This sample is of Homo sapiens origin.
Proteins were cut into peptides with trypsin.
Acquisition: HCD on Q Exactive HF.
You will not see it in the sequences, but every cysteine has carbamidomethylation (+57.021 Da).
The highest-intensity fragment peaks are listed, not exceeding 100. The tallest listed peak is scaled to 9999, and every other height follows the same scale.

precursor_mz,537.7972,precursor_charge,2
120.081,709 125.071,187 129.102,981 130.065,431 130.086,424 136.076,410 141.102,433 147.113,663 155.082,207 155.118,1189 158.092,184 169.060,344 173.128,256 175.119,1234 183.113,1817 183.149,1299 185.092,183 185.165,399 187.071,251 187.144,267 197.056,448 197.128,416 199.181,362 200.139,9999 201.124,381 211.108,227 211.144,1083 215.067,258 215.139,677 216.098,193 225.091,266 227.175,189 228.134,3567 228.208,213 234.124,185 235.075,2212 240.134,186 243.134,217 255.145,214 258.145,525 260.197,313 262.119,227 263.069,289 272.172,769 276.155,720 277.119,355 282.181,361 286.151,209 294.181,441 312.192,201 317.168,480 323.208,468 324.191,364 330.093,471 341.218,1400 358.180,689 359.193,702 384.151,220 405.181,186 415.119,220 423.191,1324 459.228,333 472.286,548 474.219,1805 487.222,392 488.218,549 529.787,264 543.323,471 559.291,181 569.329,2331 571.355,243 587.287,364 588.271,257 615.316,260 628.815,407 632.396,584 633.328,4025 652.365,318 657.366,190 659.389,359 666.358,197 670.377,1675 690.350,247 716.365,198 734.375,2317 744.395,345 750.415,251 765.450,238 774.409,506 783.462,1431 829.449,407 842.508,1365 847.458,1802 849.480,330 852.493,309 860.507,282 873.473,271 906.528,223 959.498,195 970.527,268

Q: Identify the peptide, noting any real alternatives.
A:
* NLLTPLM(+15.99)EK [confident]

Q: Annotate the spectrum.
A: a2 (200.139) | y5 (633.328) | b2 (228.134) | y5-CH4SO (569.329) | y6 (734.375) | y7 (847.458) | y6-CH4SO (670.377) | y7-CH4SO (783.462) | b3 (341.218) | y3 (423.191) | int. PL-CO (183.149) | int. PL (211.144) | y1-H2O (129.102) | y2 (276.155) | y3-CH4SO (359.193) | int. PLM(+15.99) (358.180) | int. LT (215.139) | y1 (147.113) | y2-H2O (258.145) | y5++ (317.168) | b3-H2O (323.208) | int. LTP-H2O (294.181) | y1-NH3 (130.086) | int. LT-H2O (197.128) | y7-H2O (829.449) | int. PLM(+15.99)E (487.222) | b3-NH3 (324.191) | int. LL-CO (199.181) | int. TPLM(+15.99) (459.228) | int. LT-CO (187.144) | y5-H2O (615.316) | b2-NH3 (211.108) | int. LTP (312.192) | y6-H2O (716.365) | int. LL (227.175) | y3-H2O (405.181)

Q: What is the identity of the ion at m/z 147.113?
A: The peak at m/z 147.113 comes from y1, that is, the last residue (K), charge 1+.

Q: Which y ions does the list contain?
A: y1, y2, y3, y5, y6 and y7.